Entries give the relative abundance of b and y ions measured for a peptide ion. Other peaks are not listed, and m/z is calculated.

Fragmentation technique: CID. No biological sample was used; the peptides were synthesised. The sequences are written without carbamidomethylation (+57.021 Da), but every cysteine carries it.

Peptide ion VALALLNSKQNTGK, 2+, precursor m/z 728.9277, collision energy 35
284.197 15 b3
305.182 7 y3
355.234 25 b4
419.225 10 y4
438.730 2 y8²⁺
455.790 1 b9²⁺
468.318 28 b5
495.272 8 y9²⁺
519.819 1 b10²⁺
547.283 22 y5
551.814 23 y10²⁺
576.840 1 b11²⁺
581.402 19 b6
587.333 26 y11²⁺
627.364 4 b12²⁺
643.875 46 y12²⁺
655.875 9 b13²⁺
675.378 21 y6
679.394 18 y13²⁺
695.445 10 b7
762.410 34 y7
782.477 6 b8
876.453 100 y8
910.572 5 b9
989.537 88 y9
1038.631 12 b10
1102.621 35 y10
1152.674 11 b11
1173.659 18 y11
1253.721 12 b12
1286.743 3 y12
1310.743 6 b13

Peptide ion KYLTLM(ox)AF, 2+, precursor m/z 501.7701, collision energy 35
166.086 32 y1
237.123 32 y2
292.166 6 b2
384.159 68 y3
405.250 63 b3
419.231 37 b7²⁺
506.297 2 b4
598.291 54 y5
619.381 46 b5
711.375 12 y6
766.417 75 b6
837.454 100 b7
874.438 2 y7

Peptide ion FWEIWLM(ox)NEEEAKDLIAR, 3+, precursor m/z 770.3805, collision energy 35
334.155 19 b2
358.227 1 y6²⁺
359.240 1 y3
458.267 3 y8²⁺
463.198 20 b3
472.324 3 y4
522.788 2 y9²⁺
576.282 11 b4
587.351 6 y5
644.331 11 y11²⁺
715.446 4 y6
717.848 21 y12²⁺
762.361 25 b5
786.483 3 y7
861.895 2 b13²⁺
867.430 100 y14²⁺
875.445 7 b6
915.526 5 y8
919.409 3 b14²⁺
923.972 74 y15²⁺
975.951 2 b15²⁺
988.493 99 y16²⁺
1022.480 2 b7
1044.568 3 y9
1068.011 2 b17²⁺
1081.533 5 y17²⁺
1265.566 1 b9
1394.609 2 b10

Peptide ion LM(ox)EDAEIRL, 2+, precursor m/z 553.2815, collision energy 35
261.127 23 b2
288.203 18 y2
390.169 8 b3
401.287 25 y3
423.222 2 y7²⁺
487.734 50 b8²⁺
496.740 45 y8²⁺
505.196 10 b4
530.330 20 y4
576.233 3 b5
601.367 18 y5
705.276 10 b6
716.394 21 y6
818.360 7 b7
845.436 100 y7
974.461 1 b8
992.472 3 y8

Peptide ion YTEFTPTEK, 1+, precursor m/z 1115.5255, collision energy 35
377.203 2 y3
474.256 100 y4
575.304 13 y5
642.277 5 b5
722.372 29 y6
739.330 1 b6
840.377 2 b7
851.415 19 y7
952.462 6 y8
969.420 14 b8

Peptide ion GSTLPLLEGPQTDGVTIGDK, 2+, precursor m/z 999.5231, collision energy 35
319.161 5 y3
432.245 2 y4
533.293 11 y5
569.329 3 b6
682.413 5 b7
689.383 9 y7
715.362 2 y14²⁺
804.410 5 y8
811.456 17 b8
820.430 100 y16²⁺
868.477 7 b9
876.973 9 y17²⁺
905.457 5 y9
927.496 2 y18²⁺
1093.589 2 b11
1130.569 28 y11
1187.590 80 y12
1194.636 2 b12
1309.663 5 b13
1316.633 36 y13
1429.717 13 y14
1465.753 7 b15
1542.801 2 y15
1566.801 2 b16
1639.854 26 y16
1679.885 8 b17
1851.933 2 b19

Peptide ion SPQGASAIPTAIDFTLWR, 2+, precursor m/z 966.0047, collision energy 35
441.209 2 b5
528.241 1 b6
599.278 6 b7
712.362 23 b8
722.398 4 y5
837.425 4 y6
873.962 2 y16²⁺
950.509 2 y7
1021.547 2 y8
1094.584 2 b12
1122.594 1 y9
1209.611 1 b13
1219.647 100 y10
1332.731 15 y11
1403.768 6 y12
1490.800 8 y13
1561.837 1 y14
1618.859 2 y15

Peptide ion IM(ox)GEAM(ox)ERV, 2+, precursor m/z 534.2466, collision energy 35
261.127 13 b2
274.187 3 y2
318.148 3 b3
403.230 5 y3
404.187 2 y7²⁺
447.191 7 b4
475.707 12 b8²⁺
477.705 36 y8²⁺
518.228 1 b5
550.265 7 y4
621.302 19 y5
665.263 1 b6
750.345 5 y6
794.306 1 b7
807.367 100 y7
954.402 5 y8

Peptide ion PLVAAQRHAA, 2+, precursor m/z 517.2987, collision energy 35
211.144 33 b2
298.151 4 y3
310.213 11 b3
362.696 4 y7²⁺
381.250 8 b4
412.230 36 y8²⁺
437.256 40 b8²⁺
452.287 11 b5
454.252 12 y4
468.772 20 y9²⁺
472.775 100 b9²⁺
580.345 4 b6
582.311 16 y5
653.348 19 y6
724.385 53 y7
736.446 6 b7
823.453 43 y8
873.505 4 b8

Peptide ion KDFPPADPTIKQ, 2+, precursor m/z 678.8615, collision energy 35
244.129 4 b2
275.171 9 y2
388.255 2 y3
391.198 14 b3
483.766 7 y9²⁺
485.237 2 b9²⁺
488.250 4 b4
489.303 2 y4
541.779 3 b10²⁺
557.301 4 y10²⁺
585.303 4 b5
586.356 86 y5
605.827 17 b11²⁺
614.814 13 y11²⁺
656.340 20 b6
701.383 5 y6
771.367 100 b7
772.420 29 y7
868.420 1 b8
869.473 13 y8
966.525 32 y9
969.468 7 b9
1082.552 44 b10
1113.594 14 y10
1210.647 22 b11
1228.621 10 y11

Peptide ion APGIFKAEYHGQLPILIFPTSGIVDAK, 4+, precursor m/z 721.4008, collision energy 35
444.245 21 y9²⁺
517.779 16 y10²⁺
545.329 2 y5
574.322 2 y11²⁺
579.323 15 b16³⁺
602.351 8 y6
617.017 34 b17³⁺
630.864 1 y12²⁺
636.031 1 y18³⁺
666.040 35 b18³⁺
685.403 1 b7
689.383 4 y7
690.386 2 y19³⁺
698.391 3 b19³⁺
706.870 4 b13²⁺
755.396 9 b14²⁺
761.084 3 b21³⁺
790.430 5 y8
811.938 8 b15²⁺
817.786 2 b23³⁺
850.809 5 b24³⁺
868.480 44 b16²⁺
886.495 1 y24³⁺
887.483 51 y9
889.151 5 b25³⁺
912.830 2 b26³⁺
925.022 100 b17²⁺
998.556 58 b18²⁺
1034.552 6 y10
1035.075 3 y19²⁺
1147.636 1 y11

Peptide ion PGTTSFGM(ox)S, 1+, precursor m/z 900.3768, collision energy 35
310.107 3 y3
357.177 9 b4
444.209 11 b5
457.175 15 y4
544.207 21 y5
591.277 38 b6
645.255 13 y6
648.299 16 b7
746.303 22 y7
795.334 100 b8
803.324 8 y8